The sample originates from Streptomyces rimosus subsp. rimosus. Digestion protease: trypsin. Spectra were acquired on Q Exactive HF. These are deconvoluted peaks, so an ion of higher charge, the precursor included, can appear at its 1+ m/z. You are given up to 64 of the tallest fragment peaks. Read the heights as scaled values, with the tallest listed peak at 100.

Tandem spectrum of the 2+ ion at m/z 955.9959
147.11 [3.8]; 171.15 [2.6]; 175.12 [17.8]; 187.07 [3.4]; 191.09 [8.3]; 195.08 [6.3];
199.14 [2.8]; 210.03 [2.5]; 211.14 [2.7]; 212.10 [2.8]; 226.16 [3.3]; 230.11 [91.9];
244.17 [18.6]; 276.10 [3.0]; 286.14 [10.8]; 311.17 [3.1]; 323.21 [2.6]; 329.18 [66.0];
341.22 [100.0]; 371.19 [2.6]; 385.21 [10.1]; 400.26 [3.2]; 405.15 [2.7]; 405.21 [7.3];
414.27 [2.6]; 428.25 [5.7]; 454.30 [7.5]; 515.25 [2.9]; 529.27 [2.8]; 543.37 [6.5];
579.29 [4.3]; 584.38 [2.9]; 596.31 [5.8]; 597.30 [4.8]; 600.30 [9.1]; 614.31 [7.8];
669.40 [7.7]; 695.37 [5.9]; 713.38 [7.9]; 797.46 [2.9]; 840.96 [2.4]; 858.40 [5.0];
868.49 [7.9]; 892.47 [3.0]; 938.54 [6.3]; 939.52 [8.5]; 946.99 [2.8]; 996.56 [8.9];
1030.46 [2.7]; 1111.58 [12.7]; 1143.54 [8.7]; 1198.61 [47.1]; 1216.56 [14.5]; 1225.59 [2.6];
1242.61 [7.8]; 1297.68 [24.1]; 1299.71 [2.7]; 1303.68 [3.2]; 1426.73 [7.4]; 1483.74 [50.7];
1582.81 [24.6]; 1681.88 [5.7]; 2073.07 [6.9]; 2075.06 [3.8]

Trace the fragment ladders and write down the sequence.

The precursor's neutral mass is 1909.977 Da, given m/z 955.9959 and charge 2+.

From a start of water plus a proton (19.018), the y ions read from the C-terminal end:
y1 147.11: +128.09 = K
y2 244.17: +97.06 = P
y3 341.22: +97.05 = P
y4 454.30: +113.08 = L/I
y6 669.40: +215.10 = a mass that would fit N + T, or Q + S
y7 797.46: +128.06 = Q
y8 868.49: +71.03 = A
y9 996.56: +128.07 = Q
y10 1111.58: +115.02 = D
y11 1198.61: +87.03 = S
y12 1297.68: +99.07 = V
y13 1426.73: +129.05 = E
y14 1483.74: +57.01 = G
y15 1582.81: +99.07 = V
y16 1681.88: +99.07 = V
Mass difference, last y ion to MH+: 229.10 = a mass that would fit Q + T

Beginning at a proton (1.007), read the b ions from the N-terminus:
b2 230.11: +229.10 = a mass that would fit Q + T
b3 329.18: +99.07 = V
b4 428.25: +99.07 = V
b? 614.31: +186.06 = a mass that would fit W, or A + D, or E + G
b? 713.38: +99.07 = V
b? 1242.61: +529.23 = a gap, left open

What the steps support is [229.10 Da]VVGEVSDQAQ[215.10 Da]LPPK; they leave the rest open. Leu and Ile weigh the same, so both are written L.

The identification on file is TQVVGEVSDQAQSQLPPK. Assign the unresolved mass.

TQ weighs 229.106, for the gap of 229.10.
SQ weighs 215.091, for the gap of 215.10.
Its calculated mass is 1909.975 Da, and the precursor gives 1909.977.

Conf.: secure
Interpreted peaks: 147.11: y1; 244.17: y2; 341.22: y3; 454.30: y4; 669.40: y6; 797.46: y7; 868.49: y8; 996.56: y9; 1111.58: y10; 1198.61: y11; 1297.68: y12; 1426.73: y13; 1483.74: y14; 1582.81: y15; 1681.88: y16; 230.11: b2; 329.18: b3; 428.25: b4; 614.31: b6; 713.38: b7; 1242.61: b12; 226.16: y2-H2O; 323.21: y3-H2O; 212.10: b2-H2O; 311.17: b3-H2O; 596.31: b6-H2O; 597.30: b6-NH3; 695.37: b7-H2O; 1225.59: b12-NH3; 946.99: p-H2O²⁺; 171.15: VV-CO internal; 187.07: GE internal; 199.14: VV internal; 211.14: LP internal; 286.14: VGE internal; 385.21: VVGE internal